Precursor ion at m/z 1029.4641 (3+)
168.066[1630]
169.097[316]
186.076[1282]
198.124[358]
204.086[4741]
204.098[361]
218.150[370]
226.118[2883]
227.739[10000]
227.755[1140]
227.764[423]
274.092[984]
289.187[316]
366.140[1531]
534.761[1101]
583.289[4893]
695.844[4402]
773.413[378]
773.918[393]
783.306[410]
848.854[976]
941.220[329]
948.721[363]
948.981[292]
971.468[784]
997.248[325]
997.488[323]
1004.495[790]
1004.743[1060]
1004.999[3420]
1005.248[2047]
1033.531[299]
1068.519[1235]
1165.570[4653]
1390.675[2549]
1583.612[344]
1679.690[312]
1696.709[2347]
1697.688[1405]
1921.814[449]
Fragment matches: {"y2 +AK": 218.150, "y3 +A": 289.187, "y9": 971.468, "y10 +P": 1068.519, "y10^2": 534.761, "y11 +P": 1165.570, "y11^2": 583.289, "y13 +PQ": 1390.675, "y13^2": 695.844, "b18": 1583.612, "b19 +I": 1696.709, "b21 +PQ": 1921.814, "b19-NH3": 1679.690}
Matches:
1. QNSSSSQGSSSNSGGSSGIPQPPPGMSFYAAK | 0.60

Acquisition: enzyme=trypsin. Peptides were fragmented with HCD.